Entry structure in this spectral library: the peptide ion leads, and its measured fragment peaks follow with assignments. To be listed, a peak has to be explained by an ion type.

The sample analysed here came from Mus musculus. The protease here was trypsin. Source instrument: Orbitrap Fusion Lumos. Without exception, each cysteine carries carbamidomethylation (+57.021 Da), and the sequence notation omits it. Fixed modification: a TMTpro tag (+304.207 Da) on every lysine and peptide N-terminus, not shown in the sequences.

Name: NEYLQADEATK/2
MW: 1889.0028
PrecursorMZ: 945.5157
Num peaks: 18
305.22 84 tag ion
419.26 61 b1
451.32 93 y1
520.30 31 a2
548.30 90 b2
552.37 62 y2
623.41 44 y3
683.37 55 a3
711.36 100 b3
752.45 34 y4
824.45 81 b4
867.48 35 y5
938.51 36 y6
952.51 59 b5
1066.58 33 y7
1138.57 39 b7
1267.62 23 b8
1338.67 30 b9
Certainty: 0.99

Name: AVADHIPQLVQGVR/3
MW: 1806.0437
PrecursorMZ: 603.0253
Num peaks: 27
101.07 2 immonium Q
110.07 97 immonium H
158.09 2 y1-NH3
175.12 7 y1
198.12 3 PQ-CO internal
226.12 14 PQ internal
285.15 2 VQG internal
331.21 3 y3
339.20 10 IPQ internal
376.25 9 b1
399.73 18 b5 2+
438.27 3 PQLV internal
442.24 3 y4-NH3
448.77 2 y8 2+
459.27 3 y4
475.32 9 b2
546.36 9 b3
558.34 6 y5
661.39 100 b4
671.42 13 y6
770.45 5 a5
782.46 4 y7-NH3
798.45 11 b5
799.48 10 y7
879.51 4 y8-NH3
896.54 81 y8
1009.62 4 y9
Certainty: 0.99